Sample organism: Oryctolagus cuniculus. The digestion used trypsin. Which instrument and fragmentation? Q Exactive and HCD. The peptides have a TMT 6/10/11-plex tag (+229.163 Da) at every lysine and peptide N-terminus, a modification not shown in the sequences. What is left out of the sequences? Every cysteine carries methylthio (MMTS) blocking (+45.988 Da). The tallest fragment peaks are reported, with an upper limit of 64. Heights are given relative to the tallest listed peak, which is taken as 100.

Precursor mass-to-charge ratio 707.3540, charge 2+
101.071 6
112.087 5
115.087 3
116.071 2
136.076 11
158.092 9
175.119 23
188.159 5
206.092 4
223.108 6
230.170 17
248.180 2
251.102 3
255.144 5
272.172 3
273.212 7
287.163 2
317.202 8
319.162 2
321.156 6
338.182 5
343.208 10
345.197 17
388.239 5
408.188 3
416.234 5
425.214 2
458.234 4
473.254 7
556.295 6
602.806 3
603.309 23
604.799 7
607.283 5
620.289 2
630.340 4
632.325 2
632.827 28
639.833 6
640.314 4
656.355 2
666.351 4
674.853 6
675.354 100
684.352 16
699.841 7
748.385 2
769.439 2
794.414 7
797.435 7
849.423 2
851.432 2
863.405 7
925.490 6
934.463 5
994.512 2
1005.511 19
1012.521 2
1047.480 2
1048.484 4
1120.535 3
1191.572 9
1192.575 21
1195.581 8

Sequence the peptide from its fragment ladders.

The precursor ion at m/z 707.3540 carries charge 2+, so its neutral mass is 1412.693 Da.

In the y series, reading runs from the C-terminus and begins at water plus a proton (19.018):
y1 175.119: +156.101 = R
y2 338.182: +163.063 = Y
y3 425.214: +87.032 = S
y5 666.351: +241.137 = maybe L/I + Q; order not shown
y6 794.414: +128.063 = Q
MH+ minus the last y ion: 619.29 = an unread stretch

Here is the b series, read from the N-terminus and starting from a proton (1.007):
b1 345.197: +344.190 = D with the terminal +229.16
b2 416.234: +71.037 = A
b3 473.254: +57.020 = G
b4 620.289: +147.035 = M(+15.99)

These singly charged ions give only part of the sequence: DAGM[+15.9949]Q<241.137>SYR.

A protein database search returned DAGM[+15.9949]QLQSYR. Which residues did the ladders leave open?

241.137: LQ, 241.143 by calculation
Total: 1412.692 Da calculated, 1412.693 Da from the precursor.

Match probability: 99%
Annotated peaks: {"parent-CH4SO++": 675.354, "y1+": 175.119, "y9-CH4SO+": 1005.511, "b1+": 345.197, "whole tag": 230.170, "b5-CH4SO+": 684.352, "immonium Y": 136.076, "y1-NH3+": 158.092, "a1+": 317.202, "b6-CH4SO+": 797.435, "b3+": 473.254, "y6+": 794.414, "immonium Q": 101.071, "b4-CH4SO+": 556.295, "b7-CH4SO+": 925.490, "y2-NH3+": 321.156, "y2+": 338.182, "b2+": 416.234, "a2+": 388.239, "immonium R-NH3": 112.087, "y5+": 666.351, "y3-NH3+": 408.188, "b8-CH4SO+": 1012.521, "b4+": 620.289, "y3+": 425.214}